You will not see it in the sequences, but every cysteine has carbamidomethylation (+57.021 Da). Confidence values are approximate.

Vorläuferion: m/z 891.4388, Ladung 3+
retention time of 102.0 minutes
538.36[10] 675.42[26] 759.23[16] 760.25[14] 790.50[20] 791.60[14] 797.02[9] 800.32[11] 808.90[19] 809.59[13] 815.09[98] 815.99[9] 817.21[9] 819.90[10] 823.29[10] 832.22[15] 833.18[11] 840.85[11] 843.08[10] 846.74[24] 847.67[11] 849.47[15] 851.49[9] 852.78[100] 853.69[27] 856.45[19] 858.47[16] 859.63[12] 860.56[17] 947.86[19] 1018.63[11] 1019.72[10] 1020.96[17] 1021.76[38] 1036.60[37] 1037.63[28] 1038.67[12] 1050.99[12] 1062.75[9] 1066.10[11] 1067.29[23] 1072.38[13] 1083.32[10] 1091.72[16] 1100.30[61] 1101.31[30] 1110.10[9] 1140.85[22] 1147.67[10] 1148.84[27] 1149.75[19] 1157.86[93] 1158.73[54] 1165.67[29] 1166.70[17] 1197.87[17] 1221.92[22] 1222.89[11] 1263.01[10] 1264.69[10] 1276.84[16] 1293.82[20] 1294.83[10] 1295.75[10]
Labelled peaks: 538.36 y4 | 675.42 y5 | 790.50 y6 | 815.09 y20^3 | 852.78 y21^3 | 1018.63 y8-18 | 1036.60 y8 | 1037.63 y8 iso1 | 1067.29 b18^2 | 1100.30 y18^2 | 1140.85 b19^2 | 1147.67 y9-18 | 1157.86 y19^2 | 1165.67 y9 | 1166.70 y9 iso1 | 1221.92 y20^2 | 1264.69 b11 | 1293.82 y10 | 1294.83 y10 iso1
Potential peptides:
1. DLKN(+0.98)GTFTEEQIQEFVDHFIMK via the M+2 peak - uncertain, 55%
2. DLKNGTFTEEQIQEFVDHFIMK via the M+3 peak - outside chance, 30%
3. something unlisted - outside chance, 15%

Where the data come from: Experimental condition: organism: Mus musculus gut microbiota; material: stool; treatment: 15N-labelled diet; mixture: labelled sample plus unlabelled day 0 reference. Proteolysis: trypsin. The fragmentation method was CID, and the measurements were made on LTQ Orbitrap Elite. Fragments were measured at unit resolution, so match them within 0.5 m/z.